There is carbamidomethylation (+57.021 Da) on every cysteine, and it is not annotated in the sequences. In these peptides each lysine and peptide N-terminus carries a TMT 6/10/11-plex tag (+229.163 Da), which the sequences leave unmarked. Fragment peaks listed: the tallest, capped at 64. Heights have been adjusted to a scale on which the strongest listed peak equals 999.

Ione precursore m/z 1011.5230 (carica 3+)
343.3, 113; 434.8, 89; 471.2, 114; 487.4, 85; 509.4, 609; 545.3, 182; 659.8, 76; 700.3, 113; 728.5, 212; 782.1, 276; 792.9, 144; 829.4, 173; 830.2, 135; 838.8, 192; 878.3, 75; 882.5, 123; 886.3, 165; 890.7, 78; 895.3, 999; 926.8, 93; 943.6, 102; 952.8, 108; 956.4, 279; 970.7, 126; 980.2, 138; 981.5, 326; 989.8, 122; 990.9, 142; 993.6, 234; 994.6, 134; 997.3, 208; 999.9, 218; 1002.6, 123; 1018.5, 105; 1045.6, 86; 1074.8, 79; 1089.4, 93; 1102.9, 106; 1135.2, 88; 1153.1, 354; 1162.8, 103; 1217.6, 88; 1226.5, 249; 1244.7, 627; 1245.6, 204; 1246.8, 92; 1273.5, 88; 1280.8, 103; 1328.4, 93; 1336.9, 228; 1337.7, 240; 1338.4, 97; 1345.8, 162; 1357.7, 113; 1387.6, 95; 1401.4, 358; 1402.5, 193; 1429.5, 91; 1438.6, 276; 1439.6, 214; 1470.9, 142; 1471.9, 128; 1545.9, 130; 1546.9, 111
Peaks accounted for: 343.3 [b1], 471.2 [b2], 509.4 [y9 2+], 545.3 [y5], 728.5 [b4], 782.1 [y14 2+], 829.4 [y7 or b5], 895.3 [y16 2+], 943.6 [b7 or y17-H2O 2+], 952.8 [y17 2+], 1045.6 [y19 2+], 1102.9 [y21 2+ or b19 2+], 1153.1 [y22 2+], 1217.6 [y23 2+], 1244.7 [b10 or b21 2+], 1336.9 [b23 2+ or y25-H2O 2+], 1345.8 [y25 2+], 1357.7 [b11], 1401.4 [b24 2+], 1470.9 [b12], 1471.9 [b12 13C]
Likeliest peptide: IQQETGGSVDILPLYGDTSQRPSEGR
Reliability: near certain, 99%
Elemental formula: C126[13C]4H211N36[15N]O46; Precursor mass error: +1.9 ppm; Explained intensity: 46%; Bond coverage: 12 of 25; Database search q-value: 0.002; Protein's organism: Homo sapiens; Precursor neutral mass: 3031.547 Da

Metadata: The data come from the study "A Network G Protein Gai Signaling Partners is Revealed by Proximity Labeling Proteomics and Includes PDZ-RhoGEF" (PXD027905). Sample origin: Homo sapiens. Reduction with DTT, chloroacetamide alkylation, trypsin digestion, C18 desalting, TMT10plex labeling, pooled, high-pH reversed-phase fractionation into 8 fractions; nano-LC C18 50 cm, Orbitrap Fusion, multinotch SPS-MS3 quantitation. The enzyme used for digestion was trypsin. Mass spectrometer: Orbitrap Fusion. Fragmentation method: CID. Fragment m/z values are accurate only to about 0.5.